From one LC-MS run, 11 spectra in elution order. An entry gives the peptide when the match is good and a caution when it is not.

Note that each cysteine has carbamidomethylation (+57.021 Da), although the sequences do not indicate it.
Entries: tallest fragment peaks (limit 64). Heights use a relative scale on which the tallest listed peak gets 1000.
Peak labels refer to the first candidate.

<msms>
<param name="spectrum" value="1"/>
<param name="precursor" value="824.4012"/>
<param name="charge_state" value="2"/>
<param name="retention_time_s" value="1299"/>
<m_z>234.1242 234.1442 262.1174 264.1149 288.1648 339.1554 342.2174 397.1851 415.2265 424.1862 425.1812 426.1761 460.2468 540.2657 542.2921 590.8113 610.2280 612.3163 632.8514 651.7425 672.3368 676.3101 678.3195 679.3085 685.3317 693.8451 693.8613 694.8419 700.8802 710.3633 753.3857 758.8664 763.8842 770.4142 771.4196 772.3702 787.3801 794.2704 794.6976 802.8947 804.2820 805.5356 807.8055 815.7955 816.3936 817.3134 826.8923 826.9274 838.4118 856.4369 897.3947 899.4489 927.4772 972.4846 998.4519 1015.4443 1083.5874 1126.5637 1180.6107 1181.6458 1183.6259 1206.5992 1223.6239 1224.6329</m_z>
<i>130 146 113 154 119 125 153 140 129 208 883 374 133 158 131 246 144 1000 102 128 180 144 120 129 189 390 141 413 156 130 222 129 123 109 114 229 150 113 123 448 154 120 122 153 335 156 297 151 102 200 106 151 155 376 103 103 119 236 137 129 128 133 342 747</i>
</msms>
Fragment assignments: y2 +SK 234.1442 | y6 770.4142 | y7 +E 899.4489 | y10 +GVA 1126.5637 | y11 +P 1223.6239 | y11^2+ 612.3163 | y12^2+ +Y 693.8613 | b2 +NF 262.1174 | b3 +Y 425.1812 | b6 +PGV 678.3195 | b9 +AEH 1015.4443 | y6-17 753.3857 | y11-17 1206.5992 | y12-17^2+ 685.3317 | y13-17^2+ 758.8664 | b9-17 998.4519 | a2 234.1242 | a3 397.1851
Sequences that fit: {"NFYPGVAEHK[Carbamyl]DISK": 0.70, "NFYPGVAEHKDISK[Carbamyl]": 0.15}
The peaks do not settle the modification site.

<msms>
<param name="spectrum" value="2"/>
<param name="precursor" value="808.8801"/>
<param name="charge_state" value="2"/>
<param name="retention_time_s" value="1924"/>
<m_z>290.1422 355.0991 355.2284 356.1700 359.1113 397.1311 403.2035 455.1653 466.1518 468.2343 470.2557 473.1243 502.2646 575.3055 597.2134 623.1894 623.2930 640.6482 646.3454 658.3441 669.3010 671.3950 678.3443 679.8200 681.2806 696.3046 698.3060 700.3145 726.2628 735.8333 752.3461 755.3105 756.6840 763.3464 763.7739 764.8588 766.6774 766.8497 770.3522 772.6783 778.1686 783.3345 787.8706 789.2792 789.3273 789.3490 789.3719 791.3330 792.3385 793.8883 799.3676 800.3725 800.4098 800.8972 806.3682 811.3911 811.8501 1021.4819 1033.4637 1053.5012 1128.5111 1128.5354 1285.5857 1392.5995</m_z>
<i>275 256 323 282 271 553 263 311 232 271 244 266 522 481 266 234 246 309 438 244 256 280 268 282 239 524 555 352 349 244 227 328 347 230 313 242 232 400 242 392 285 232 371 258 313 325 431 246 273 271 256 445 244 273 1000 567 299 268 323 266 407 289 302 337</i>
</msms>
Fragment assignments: y6 575.3055 | y7 +A 646.3454 | y8 +C 806.3682 | y14^2+ 752.3461 | b3 +LIQ 355.2284 | b4 +D 470.2557 | b6 +D[Dehydrated]M 698.3060 | b7 +I 811.3911 | b12 1285.5857 | y8-17 789.3490 | y10-17 1033.4637 | b6-17 681.2806 | p-17^2+ 800.3725
Sequences that fit: {"LIQDD[Dehydrated]MICAGSVQGK": 0.75, "LIQD[Dehydrated]DMICAGSVQGK": 0.05}
The peaks do not settle the modification site.

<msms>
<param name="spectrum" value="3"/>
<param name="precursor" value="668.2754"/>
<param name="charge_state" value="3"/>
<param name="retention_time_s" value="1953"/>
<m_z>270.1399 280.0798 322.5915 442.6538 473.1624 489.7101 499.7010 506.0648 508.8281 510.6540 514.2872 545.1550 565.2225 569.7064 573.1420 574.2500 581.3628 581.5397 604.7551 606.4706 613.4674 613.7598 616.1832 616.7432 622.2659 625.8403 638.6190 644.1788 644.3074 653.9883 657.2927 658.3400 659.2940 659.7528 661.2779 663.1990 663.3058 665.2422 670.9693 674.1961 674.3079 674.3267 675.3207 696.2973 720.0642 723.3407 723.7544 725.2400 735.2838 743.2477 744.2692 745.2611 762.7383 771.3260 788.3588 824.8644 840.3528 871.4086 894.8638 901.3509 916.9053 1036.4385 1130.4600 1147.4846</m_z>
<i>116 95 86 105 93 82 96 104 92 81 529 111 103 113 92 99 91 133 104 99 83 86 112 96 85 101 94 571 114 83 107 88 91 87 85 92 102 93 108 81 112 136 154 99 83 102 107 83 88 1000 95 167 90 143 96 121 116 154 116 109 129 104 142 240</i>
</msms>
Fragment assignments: y4 514.2872 | y5 +C 674.3267 | y6 +N 788.3588 | y9 +N[Ammonia-loss]DF 1147.4846 | y9^2+ 574.2500 | b4 573.1420 | b5 +A 644.1788 | b5^2+ 322.5915 | b6 +V 743.2477 | b11^2+ 665.2422 | b12^2+ +C 745.2611 | y5-17 657.2927 | y6-17 771.3260 | y9-17 1130.4600 | y9-18^2+ 565.2225 | y10-17^2+ 622.2659 | b2-18 280.0798 | b6-18 725.2400 | a4 545.1550
Sequences that fit: {"CHDCAVIN[Ammonia-loss]DFNCPEIR": 0.20, "CHDCAVINDFN[Ammonia-loss]CPEIR": 0.15}
The peaks do not settle the modification site.

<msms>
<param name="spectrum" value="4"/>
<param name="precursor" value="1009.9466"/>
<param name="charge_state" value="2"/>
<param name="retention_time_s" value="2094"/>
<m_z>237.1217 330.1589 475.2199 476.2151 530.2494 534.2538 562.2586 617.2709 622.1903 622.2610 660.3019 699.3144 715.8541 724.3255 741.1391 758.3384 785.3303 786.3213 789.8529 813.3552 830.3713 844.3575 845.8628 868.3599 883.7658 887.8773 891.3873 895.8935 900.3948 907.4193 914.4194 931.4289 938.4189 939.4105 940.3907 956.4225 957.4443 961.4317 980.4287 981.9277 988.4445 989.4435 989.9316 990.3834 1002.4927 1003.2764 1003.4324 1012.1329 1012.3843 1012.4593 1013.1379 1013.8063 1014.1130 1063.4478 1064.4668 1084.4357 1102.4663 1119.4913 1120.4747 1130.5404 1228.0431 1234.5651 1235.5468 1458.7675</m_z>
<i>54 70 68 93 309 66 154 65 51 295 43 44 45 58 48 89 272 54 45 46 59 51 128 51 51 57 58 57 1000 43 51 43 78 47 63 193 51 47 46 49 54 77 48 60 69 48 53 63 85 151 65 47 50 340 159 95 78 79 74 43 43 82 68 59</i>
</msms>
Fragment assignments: y4 530.2494 | y8 900.3948 | y9 +Y 1063.4478 | y10 +K[Carbamyl] 1234.5651 | y11^2+ +Y 699.3144 | y14^2+ +TYE 895.8935 | b3 +DIT 330.1589 | b5 +YE 622.2610 | b6 +Y 785.3303 | b7 +K[Carbamyl] 956.4225 | b8 +Y 1119.4913 | y7-17 786.3213 | b4-18 475.2199 | b7-18 938.4189 | b7-17 939.4105 | b8-17 1102.4663
Sequences that fit: {"DITYEYK[Carbamyl]YPEGSPEER": 0.40}

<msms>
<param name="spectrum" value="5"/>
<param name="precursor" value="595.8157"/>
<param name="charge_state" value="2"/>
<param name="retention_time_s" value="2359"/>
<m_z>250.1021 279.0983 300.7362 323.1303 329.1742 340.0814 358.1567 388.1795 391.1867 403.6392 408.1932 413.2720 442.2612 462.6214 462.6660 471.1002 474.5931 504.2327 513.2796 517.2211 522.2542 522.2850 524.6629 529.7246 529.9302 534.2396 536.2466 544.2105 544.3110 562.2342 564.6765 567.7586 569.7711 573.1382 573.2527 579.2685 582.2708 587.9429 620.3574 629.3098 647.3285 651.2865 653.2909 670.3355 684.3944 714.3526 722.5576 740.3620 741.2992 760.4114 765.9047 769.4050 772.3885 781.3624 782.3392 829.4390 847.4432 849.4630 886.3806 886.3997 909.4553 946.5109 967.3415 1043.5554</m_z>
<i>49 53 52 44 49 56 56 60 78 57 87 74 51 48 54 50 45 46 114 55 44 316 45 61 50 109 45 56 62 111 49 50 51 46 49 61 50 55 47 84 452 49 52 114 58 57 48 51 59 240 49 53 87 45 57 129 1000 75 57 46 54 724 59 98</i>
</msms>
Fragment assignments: y6 647.3285 | y7 +I 760.4114 | y8 +S 847.4432 | y9 +V 946.5109 | y10 +P 1043.5554 | y10^2+ 522.2850 | b5 544.3110 | y4-18 388.1795 | y5-17 517.2211 | y8-18 829.4390 | y10-18^2+ 513.2796 | internal-VSIL 413.2720 | internal-SILQ 442.2612
Sequences that fit: {"FPVSILQN[Deamidated]GSK": 0.85, "FPVSILQ[Deamidated]NGSK": 0.10}
The peaks do not settle the modification site.
Mods: deamidation on N8 | Calculated mass: 1189.6343 Da | Error: -14.6 ppm | Residues the ladder does not order: L6-K11

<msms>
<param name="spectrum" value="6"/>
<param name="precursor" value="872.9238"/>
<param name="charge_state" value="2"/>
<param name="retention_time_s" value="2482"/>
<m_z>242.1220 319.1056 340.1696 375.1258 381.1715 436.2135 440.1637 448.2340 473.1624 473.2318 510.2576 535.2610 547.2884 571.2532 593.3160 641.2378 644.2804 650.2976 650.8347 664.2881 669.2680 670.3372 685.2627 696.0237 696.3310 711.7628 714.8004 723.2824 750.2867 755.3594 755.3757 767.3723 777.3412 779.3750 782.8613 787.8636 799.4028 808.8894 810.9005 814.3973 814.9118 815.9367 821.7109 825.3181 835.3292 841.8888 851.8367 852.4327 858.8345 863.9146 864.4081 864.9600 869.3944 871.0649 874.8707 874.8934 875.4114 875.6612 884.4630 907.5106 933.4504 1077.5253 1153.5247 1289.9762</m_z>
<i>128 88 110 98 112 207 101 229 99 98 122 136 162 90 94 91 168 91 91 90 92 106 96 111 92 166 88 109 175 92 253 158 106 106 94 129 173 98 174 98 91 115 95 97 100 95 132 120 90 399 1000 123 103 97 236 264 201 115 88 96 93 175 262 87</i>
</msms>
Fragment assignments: y4 535.2610 | y8 933.4504 | y10 +YG 1153.5247 | y14^2+ 808.8894 | b6 755.3757 | b14-17^2+ 777.3412 | p-18^2+ 863.9146 | p-17^2+ 864.4081
Sequences that fit: {"QINVHYGGVQNLCSR": 0.60}

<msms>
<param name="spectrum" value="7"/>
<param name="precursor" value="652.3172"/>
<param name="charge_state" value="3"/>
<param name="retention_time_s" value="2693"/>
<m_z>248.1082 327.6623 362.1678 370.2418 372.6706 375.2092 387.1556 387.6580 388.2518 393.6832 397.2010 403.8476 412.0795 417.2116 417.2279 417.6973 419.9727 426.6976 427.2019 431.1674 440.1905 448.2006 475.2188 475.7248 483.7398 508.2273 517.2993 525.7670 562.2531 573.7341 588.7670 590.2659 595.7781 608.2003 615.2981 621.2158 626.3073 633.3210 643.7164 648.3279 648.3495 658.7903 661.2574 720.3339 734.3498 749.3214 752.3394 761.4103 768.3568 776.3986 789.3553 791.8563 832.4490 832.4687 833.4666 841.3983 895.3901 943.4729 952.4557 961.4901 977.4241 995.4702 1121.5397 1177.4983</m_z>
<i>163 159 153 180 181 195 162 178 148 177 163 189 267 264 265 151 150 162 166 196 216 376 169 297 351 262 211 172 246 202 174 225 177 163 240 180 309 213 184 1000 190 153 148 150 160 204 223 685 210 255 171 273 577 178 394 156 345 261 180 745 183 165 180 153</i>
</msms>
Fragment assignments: y3 +QLK 388.2518 | y4 +E 517.2993 | y5 +M 648.3279 | y6 +I 761.4103 | y7 +A 832.4687 | y8 +E 961.4901 | b4 387.1556 | b8 895.3901 | b8^2+ 448.2006 | b10^2+ +VE 562.2531 | y3-18 370.2418 | y8-18 943.4729 | y13-17^2+ 776.3986 | b7-17 749.3214 | b9-17 977.4241 | b11-17 1177.4983 | b11-18^2+ 588.7670
Sequences that fit: {"SGNQHK[Carbamyl]AEVEAIMEQLK": 0.55, "[Carbamyl]-SGNQHKAEVEAIMEQLK": 0.20}
The peaks do not settle the modification site.

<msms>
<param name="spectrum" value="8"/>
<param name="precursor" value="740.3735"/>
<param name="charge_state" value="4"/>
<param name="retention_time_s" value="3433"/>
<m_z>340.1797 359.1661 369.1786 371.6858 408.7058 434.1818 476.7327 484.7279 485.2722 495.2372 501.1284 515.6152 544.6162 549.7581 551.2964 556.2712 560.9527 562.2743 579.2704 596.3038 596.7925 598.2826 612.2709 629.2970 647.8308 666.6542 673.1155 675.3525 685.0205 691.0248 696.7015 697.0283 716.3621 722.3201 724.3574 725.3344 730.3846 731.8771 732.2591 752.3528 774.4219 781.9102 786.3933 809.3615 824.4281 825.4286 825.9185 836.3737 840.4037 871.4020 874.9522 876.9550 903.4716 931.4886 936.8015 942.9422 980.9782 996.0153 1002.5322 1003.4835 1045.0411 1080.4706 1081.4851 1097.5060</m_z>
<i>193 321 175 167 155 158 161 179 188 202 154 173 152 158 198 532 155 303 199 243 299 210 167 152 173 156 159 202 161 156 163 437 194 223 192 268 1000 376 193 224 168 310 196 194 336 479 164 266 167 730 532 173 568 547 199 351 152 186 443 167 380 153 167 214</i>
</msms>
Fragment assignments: y4 434.1818 | y5 +K 562.2743 | y6 +I 675.3525 | y7 +V 774.4219 | y8 +E 903.4716 | y9 +V 1002.5322 | y10^2+ +V 551.2964 | y13^2+ +PNF 730.3846 | y15^2+ +ST 824.4281 | y16^2+ +T 874.9522 | y17^2+ +L 931.4886 | y18^2+ +E 996.0153 | y19^3+ +P 696.7015 | y22^3+ +EQE 825.4286 | b4 485.2722 | b6^2+ +EQ 371.6858 | b7 +E 871.4020 | b8^2+ +P 484.7279 | b9 +E 1097.5060 | b5-18 596.3038 | b6-18 724.3574 | b6-17 725.3344 | b9-17 1080.4706 | b10-18^2+ 596.7925 | internal-PNF 359.1661
Sequences that fit: {"QKVEEQEPELTSTPNFVVEVIKN[Deamidated]DGK": 0.95}
Mods: deamidation on N23 | Calculated mass: 2957.4870 Da | Error: -7.5 ppm | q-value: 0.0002 | Residues the ladder does not order: Q1-E4, E5-Q6, S12-T13, P14-F16, N23-K26

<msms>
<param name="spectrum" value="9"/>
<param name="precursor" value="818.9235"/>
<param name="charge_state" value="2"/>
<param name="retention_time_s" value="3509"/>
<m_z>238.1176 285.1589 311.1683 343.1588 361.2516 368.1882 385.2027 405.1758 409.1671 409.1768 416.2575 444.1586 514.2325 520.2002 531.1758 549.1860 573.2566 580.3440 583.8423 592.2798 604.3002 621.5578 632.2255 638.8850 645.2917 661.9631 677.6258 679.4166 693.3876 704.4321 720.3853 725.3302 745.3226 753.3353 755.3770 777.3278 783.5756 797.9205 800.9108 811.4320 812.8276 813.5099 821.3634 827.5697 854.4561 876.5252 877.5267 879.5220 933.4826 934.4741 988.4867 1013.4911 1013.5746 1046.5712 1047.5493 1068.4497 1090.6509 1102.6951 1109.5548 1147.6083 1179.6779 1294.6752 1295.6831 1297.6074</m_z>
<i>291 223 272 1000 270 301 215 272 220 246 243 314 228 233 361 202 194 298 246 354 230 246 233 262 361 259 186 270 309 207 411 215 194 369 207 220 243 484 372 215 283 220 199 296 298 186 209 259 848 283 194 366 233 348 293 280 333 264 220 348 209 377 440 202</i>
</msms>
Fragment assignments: y3 +TLK 361.2516 | y8 933.4826 | y9 +I 1046.5712 | y10 +T 1147.6083 | y11 +F 1294.6752 | b3 +NEV 343.1588 | b5-18 573.2566 | y11 13C 1295.6831
Sequences that fit: {"NEVFTIDDTLQTLK": 0.70}

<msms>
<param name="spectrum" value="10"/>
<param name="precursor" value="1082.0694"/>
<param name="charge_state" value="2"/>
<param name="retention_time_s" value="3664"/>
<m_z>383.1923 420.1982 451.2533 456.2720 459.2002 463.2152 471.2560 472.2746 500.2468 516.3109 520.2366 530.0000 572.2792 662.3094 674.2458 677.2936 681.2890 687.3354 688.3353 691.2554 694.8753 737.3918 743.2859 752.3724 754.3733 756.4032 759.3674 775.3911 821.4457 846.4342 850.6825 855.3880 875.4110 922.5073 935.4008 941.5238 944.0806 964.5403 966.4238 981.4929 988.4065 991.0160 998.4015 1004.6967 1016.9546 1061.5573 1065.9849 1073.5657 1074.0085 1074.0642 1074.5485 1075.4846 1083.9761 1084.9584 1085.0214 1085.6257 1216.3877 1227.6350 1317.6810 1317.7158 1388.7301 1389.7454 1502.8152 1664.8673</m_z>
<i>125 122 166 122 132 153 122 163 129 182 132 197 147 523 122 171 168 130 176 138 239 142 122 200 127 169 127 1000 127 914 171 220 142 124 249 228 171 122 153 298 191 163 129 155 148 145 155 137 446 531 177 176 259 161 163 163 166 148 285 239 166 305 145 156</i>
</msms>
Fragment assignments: no ion series assigned
Sequences that fit: no confident match

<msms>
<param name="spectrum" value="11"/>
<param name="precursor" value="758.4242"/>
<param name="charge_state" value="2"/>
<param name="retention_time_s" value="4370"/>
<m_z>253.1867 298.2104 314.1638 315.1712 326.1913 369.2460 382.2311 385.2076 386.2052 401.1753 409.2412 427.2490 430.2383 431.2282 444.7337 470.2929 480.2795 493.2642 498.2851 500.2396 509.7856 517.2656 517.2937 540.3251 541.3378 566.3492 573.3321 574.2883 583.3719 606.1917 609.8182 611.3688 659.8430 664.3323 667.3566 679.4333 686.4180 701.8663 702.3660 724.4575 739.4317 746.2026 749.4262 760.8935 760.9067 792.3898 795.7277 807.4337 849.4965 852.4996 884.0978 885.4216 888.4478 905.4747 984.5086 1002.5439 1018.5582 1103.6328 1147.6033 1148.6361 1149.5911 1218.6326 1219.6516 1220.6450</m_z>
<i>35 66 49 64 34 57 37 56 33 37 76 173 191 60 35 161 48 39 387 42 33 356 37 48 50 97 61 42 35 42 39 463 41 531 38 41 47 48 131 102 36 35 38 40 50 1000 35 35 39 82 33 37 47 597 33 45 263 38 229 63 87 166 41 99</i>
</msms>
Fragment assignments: y4 430.2383 | y5 +S 517.2656 | y6 +F 664.3323 | y7 +Q 792.3898 | y8 +L 905.4747 | y9 +L 1018.5582 | y9^2+ 509.7856 | y10 +E 1147.6033 | y11 +A 1218.6326 | y11^2+ 609.8182 | b3 +ALI 298.2104 | b4 +A 369.2460 | b5 +E 498.2851 | b6 +L 611.3688 | b7 +L 724.4575 | b8 +Q 852.4996 | y3-18 315.1712 | y5-17 500.2396 | y8-17 888.4478 | y8-17^2+ 444.7337 | b5-18 480.2795 | a5 470.2929 | a6 583.3719 | p-18^2+ 749.4262 | internal-LIAE 427.2490
Sequences that fit: {"ALIAELLQFSPSAR": 0.99}
Mods: none | Calculated mass: 1514.8457 Da | Error: -7.8 ppm | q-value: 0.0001 | Residues the ladder does not order: A1-I3, P11-R14

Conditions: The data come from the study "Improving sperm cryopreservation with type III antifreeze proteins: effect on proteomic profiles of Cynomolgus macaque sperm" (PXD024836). Protein cleavage by trypsin. For these measurements the instrument was timsTOF Pro.